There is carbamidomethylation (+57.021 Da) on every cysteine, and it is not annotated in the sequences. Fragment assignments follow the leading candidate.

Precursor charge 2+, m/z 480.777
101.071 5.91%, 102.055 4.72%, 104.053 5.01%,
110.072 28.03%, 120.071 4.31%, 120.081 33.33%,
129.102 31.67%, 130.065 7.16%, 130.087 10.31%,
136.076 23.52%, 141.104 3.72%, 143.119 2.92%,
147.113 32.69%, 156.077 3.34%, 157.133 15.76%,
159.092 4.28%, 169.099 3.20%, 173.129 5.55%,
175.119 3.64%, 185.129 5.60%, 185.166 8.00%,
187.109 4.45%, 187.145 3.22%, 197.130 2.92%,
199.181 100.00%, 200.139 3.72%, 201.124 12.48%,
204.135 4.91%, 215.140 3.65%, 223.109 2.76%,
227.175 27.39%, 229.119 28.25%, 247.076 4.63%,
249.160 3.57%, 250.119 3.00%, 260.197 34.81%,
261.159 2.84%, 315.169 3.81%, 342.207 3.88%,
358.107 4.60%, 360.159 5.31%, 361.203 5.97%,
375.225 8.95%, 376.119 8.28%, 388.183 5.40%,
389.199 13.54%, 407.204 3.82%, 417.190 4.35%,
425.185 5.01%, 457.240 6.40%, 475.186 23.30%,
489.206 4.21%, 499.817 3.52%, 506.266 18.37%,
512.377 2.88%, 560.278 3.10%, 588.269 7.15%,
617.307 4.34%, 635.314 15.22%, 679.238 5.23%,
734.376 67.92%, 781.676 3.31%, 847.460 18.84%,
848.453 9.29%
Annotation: 147.11 -> y1+ +K, 260.20 -> y2+ +I, 375.23 -> y3+ +D, 506.27 -> y4+ +M, 635.31 -> y5+ +E, 734.38 -> y6+ +V, 847.46 -> y7+ +I, 227.18 -> b2+ +II, 129.10 -> y1-H2O+, 130.09 -> y1-NH3+, 199.18 -> a2+, 201.12 -> internal VE-CO, 229.12 -> internal VE, 247.08 -> internal MD, 358.11 -> internal EMD-H2O, 360.16 -> internal VEM, 376.12 -> internal EMD, 475.19 -> internal VEMD, 489.21 -> internal EMDI, 102.06 -> immonium E, 104.05 -> immonium M
Hits:
- IIVEMDIK: 99%
Formula: C43H77N9O13S; Calculated monoisotopic mass: 959.5362 Da; Bond coverage: 7 of 7; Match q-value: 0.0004; Neutral mass: 959.539 Da

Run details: Sample details: organism: Plasmodium falciparum; strain: NF54; extract: streptavidin pull-down of biotinylated proteins; method: nanoLC-MS/MS Orbitrap Exploris 480 DDA positive mode. Enzymatic digestion was performed using trypsin. Note that fragmentation was by HCD.